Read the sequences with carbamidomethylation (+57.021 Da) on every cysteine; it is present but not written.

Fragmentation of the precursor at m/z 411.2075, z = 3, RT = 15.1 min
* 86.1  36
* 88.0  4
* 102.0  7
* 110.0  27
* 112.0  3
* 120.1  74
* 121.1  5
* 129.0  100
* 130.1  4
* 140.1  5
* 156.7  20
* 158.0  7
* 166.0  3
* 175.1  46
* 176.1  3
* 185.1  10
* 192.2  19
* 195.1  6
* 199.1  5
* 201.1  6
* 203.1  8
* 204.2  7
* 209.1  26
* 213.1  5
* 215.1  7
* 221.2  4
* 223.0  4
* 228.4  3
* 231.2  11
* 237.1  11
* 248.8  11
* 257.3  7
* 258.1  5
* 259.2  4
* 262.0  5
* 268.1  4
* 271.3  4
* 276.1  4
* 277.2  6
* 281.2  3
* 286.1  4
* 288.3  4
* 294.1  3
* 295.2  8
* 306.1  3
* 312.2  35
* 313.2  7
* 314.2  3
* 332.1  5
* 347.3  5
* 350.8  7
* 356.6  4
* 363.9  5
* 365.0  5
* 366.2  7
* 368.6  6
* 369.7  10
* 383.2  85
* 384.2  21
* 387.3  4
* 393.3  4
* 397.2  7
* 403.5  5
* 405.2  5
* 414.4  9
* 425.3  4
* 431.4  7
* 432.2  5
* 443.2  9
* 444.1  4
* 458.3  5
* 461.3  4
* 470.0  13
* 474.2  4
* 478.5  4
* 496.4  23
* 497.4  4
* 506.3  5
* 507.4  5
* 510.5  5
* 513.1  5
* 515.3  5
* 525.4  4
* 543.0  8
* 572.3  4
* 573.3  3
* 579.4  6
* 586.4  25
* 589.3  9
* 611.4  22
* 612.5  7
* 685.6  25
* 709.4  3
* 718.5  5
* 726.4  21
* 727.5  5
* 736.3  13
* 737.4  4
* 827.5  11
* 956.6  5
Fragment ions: y3 = 383.2, immonium F = 120.1, y1 = 175.1, immonium L/I = 86.1, y2 = 312.2, immonium H = 110.0, y4 = 496.4, y5 = 611.4, y6 = 726.4, y3 isotope = 384.2, y2(2+) = 156.7, y3(2+) = 192.2, y8-H2O(2+) = 470.0, b6 = 736.3, y7 = 827.5, y4(2+) = 248.8, y7(2+) = 414.4, y2-NH3 = 295.2, y9(2+) = 543.0, y5 isotope = 612.5, y6 isotope = 727.5, b4 = 506.3, y4 isotope = 497.4, b6 isotope = 737.4, b2 = 276.1, y5(2+) = 306.1
Best hit: FKETDDLAHR (prob. 0.99)
Modified residues: none; Chemical formula: C53H82N16O18; Monoisotopic mass: 1230.5993 Da; Precursor error: +1.1 ppm; Intensity explained: 49%; Cleavages seen: 9 of 9; Source protein: Uncharacterized protein (TGME49_221510, A0A125YPT9); Protein positions: 77-86; Neutral mass: 1230.601 Da; Order taken from the database: none

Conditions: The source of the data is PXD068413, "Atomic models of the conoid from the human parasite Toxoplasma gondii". Taxonomy: Toxoplasma gondii. The proteins had been digested by trypsin. Which instrument? Orbitrap Eclipse. MS2 resolution: low (0.5 m/z tolerance).